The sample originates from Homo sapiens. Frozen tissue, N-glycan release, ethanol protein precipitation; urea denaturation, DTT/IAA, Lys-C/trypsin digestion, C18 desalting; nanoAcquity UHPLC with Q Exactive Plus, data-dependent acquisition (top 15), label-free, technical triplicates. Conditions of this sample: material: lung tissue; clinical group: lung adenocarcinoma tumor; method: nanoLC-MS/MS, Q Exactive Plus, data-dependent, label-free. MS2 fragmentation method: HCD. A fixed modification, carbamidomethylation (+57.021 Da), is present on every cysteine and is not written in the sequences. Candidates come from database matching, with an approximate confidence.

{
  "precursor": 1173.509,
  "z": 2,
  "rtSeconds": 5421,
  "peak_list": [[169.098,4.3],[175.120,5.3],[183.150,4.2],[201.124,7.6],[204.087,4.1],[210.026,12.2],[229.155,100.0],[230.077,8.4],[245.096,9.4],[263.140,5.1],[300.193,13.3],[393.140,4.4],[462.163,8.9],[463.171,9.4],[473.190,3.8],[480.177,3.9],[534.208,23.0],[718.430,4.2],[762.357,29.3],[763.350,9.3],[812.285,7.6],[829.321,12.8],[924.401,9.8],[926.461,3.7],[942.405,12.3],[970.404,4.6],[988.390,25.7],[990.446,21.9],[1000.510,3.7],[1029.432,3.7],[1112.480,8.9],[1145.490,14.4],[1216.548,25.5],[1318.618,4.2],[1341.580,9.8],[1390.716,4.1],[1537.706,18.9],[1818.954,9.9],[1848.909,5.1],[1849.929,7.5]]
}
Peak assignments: 169.098 int AP | 201.124 int LS | 229.155 y2 | 230.077 b2 | 245.096 int PM(ox) | 300.193 y3 | 393.140 b3 | 462.163 b4-H2O | 463.171 int MPM(ox)S | 473.190 int PMPM(ox) | 480.177 b4 | 534.208 int PM(ox)SMA | 762.357 y7 | 812.285 b6-NH3 | 829.321 b6 | 924.401 b7-H2O | 942.405 b7 | 990.446 y9 | 1029.432 b8 | 1112.480 b9-H2O | 1216.548 y11
Call: NDYSYWLSTPEPMPM(ox)SMAPI (confidence 50%); NDYSYWLSTPEPMPMSM(ox)API (confidence 45%)
Observed mass: 2345.003 Da